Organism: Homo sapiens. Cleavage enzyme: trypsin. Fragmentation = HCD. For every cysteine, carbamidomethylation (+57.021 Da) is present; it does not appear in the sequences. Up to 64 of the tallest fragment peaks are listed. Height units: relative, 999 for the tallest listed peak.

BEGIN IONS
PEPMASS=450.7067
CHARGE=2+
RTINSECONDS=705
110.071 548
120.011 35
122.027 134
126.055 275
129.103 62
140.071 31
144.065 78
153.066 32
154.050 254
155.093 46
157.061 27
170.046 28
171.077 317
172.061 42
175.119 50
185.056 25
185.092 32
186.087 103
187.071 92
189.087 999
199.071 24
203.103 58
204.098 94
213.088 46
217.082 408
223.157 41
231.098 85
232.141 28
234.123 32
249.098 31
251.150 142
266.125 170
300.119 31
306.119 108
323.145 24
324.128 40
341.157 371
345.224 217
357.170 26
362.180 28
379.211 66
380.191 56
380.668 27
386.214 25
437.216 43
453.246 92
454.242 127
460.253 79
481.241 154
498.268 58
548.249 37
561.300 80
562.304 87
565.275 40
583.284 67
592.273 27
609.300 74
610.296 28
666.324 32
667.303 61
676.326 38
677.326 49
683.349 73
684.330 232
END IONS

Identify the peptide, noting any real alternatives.
SETEIHQG, probability 99%

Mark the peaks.
* 110.07 = imm. H
* 186.09 = y2-H2O
* 187.07 = y2-NH3
* 189.09 = a2
* 199.07 = b2-H2O
* 203.10 = internal ET-CO
* 204.10 = y2
* 213.09 = internal ET-H2O
* 217.08 = b2
* 223.16 = internal IH-CO
* 231.10 = internal ET
* 251.15 = internal IH
* 266.13 = internal HQ
* 300.12 = b3-H2O
* 323.15 = y3-H2O
* 324.13 = y3-NH3
* 341.16 = y3
* 362.18 = internal EIH-H2O
* 379.21 = internal IHQ
* 380.19 = internal EIH
* 437.22 = y4-NH3
* 454.24 = y4
* 481.24 = internal TEIH
* 565.28 = y5-H2O
* 583.28 = y5
* 666.32 = y6-H2O
* 667.30 = y6-NH3
* 684.33 = y6